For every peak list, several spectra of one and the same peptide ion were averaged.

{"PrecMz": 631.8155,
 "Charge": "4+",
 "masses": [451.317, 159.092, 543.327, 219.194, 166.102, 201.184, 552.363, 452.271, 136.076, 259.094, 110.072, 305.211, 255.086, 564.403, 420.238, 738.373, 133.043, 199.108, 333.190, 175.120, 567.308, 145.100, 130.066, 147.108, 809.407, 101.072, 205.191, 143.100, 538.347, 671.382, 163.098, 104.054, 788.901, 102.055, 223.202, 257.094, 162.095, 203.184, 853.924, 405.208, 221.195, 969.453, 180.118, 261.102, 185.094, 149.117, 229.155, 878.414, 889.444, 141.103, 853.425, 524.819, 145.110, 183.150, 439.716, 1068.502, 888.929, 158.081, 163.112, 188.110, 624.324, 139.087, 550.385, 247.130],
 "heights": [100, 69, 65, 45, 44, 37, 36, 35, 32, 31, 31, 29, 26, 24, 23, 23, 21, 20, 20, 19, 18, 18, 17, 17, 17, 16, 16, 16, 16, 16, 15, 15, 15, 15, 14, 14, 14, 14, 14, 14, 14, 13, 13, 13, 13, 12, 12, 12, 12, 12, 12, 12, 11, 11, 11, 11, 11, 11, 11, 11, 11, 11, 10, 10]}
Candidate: (itraq8)-FDGNAC(cam)VLLN(deam)NNSEQPIGTR [40%]; alternatively (itraq8)-FDGNAC(cam)VLLNN(deam)NSEQPIGTR [35%]; alternatively (itraq8)-FDGNAC(cam)VLLNNN(deam)SEQPIGTR [25%]
Same sequence; the site is what is uncertain.
Peak identities for the first candidate:
imm(Q) 101.07
imm(E) 102.06
imm(C(cam)) 133.04
y1 175.12
whole tag 305.21
y3 333.19
b1 452.27
y5 543.33
b2 567.31
b3 624.32
y6 671.38
b4 738.37
b5 809.41
b6 969.45
b7 1068.50

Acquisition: Organism of origin: Escherichia coli. Fragmentation used: HCD.